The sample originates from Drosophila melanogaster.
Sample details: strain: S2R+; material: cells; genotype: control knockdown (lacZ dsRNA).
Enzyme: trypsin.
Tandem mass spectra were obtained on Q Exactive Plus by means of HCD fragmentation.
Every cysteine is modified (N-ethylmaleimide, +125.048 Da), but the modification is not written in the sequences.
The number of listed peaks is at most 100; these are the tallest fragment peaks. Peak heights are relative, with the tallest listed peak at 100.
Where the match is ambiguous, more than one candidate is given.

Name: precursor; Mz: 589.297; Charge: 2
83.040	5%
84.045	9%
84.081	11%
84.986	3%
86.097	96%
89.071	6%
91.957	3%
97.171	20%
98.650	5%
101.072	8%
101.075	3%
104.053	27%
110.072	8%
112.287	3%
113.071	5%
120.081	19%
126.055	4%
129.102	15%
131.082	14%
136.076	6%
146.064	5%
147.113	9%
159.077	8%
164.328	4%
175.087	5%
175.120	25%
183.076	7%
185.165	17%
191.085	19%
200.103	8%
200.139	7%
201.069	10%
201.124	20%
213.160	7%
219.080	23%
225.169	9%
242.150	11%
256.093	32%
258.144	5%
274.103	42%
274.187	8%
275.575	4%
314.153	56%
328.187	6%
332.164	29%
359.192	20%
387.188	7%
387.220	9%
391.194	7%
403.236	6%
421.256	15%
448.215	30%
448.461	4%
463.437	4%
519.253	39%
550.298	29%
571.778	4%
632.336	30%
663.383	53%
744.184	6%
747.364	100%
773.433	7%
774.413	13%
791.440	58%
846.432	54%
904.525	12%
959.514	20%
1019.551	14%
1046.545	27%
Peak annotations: y1 175.12; y3 391.19; y4 448.22; y5 519.25; y6 632.34; y7 747.36; y8 846.43; y9 959.51; y10 1046.55; b2 219.08; b3 332.16; b2-H2O 201.07; b3-H2O 314.15; a2 191.09; internal LV-CO 185.17; internal SL 201.12; internal LV 213.16; internal LAG 242.15; internal LVD 328.19; immonium E-H2O 84.05; immonium L/I 86.10; immonium M 104.05
Rank 1: MSLVDLAGSER (confident)
Elemental formula: C48H84N14O18S
Calculated mass: 1176.5809 Da
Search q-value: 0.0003
Precursor neutral mass: 1176.579 Da
Order not shown by the fragments: S9-E10
Apparently also in the isolation window: ASDIQLEFVR (2+, m/z 589.32): b2 159.08; b3 274.10; y2 274.19; b4 387.19; y3 421.26; y4 550.30; y5 663.38; y6 791.44; y7 904.53; y8 1019.55